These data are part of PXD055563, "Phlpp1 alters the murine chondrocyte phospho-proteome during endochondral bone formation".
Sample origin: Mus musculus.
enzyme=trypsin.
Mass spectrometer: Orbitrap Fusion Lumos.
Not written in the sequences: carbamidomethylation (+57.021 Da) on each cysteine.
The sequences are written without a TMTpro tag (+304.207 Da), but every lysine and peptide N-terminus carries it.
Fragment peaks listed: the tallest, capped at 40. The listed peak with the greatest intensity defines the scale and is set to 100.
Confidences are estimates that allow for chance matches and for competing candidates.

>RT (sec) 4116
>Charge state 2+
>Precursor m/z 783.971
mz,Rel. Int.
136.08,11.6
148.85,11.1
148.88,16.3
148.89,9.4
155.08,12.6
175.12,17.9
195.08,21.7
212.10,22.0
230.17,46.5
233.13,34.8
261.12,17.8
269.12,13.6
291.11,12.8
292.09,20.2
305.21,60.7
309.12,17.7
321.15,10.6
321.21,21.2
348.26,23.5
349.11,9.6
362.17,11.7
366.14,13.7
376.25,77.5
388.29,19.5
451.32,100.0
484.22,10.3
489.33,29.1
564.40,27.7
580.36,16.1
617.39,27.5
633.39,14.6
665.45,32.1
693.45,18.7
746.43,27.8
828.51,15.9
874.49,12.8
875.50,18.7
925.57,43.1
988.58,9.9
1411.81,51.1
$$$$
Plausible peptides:
1) ALQEQLEK (0.99)
Modifications: only the fixed ones | Calculated mass: 1565.9274 Da | Share of listed intensity explained: 40% | Protein match: Pinin (Pnn, O35691) | Location: 7-14 | Organism: Mus musculus | Precursor neutral mass: 1565.927 Da | Stretches of unproven order: none
Labelled peaks: 451.32: y1; 376.25: b1; 305.21: cleaved tag; 489.33: b2; 746.43: b4; 617.39: b3; 348.26: a1; 693.45: y3; 580.36: y2; 874.49: b5